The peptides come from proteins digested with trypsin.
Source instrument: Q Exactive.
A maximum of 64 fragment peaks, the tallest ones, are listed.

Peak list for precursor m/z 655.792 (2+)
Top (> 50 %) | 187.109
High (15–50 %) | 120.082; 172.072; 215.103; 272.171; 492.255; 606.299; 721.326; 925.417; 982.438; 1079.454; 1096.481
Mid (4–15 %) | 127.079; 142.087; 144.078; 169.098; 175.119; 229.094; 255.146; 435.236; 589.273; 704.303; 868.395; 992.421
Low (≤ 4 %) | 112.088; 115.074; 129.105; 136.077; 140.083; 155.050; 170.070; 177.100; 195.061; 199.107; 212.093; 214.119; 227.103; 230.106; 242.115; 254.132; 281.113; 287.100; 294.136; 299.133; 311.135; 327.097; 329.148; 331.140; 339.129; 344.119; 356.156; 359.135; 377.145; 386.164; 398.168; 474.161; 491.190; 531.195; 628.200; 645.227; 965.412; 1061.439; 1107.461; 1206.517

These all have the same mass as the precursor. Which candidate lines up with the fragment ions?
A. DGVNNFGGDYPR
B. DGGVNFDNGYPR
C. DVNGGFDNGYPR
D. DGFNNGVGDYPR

C = DVNGGFDNGYPR. Looking at matched b and y ions, we get 6 for A, 9 for B, 13 for C and 4 for D.

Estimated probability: 99%
Peak labels: imm. R-NH3 (112.088); imm. F (120.082); imm. Y (136.077); internal NG-CO (144.078); internal NG (172.072); y1 (175.119); a2 (187.109); internal VN (214.119); b2 (215.103); internal NGG (229.094); y2-NH3 (255.146); y2 (272.171); internal DNG (287.100); b3-H2O (311.135); b3 (329.148); internal FDN (377.145); b4 (386.164); y3 (435.236); y4 (492.255); y5-NH3 (589.273); y5 (606.299); y6-NH3 (704.303); y6 (721.326); y7 (868.395); y8 (925.417); y9-NH3 (965.412); y9 (982.438); y10-NH3 (1079.454); y10 (1096.481)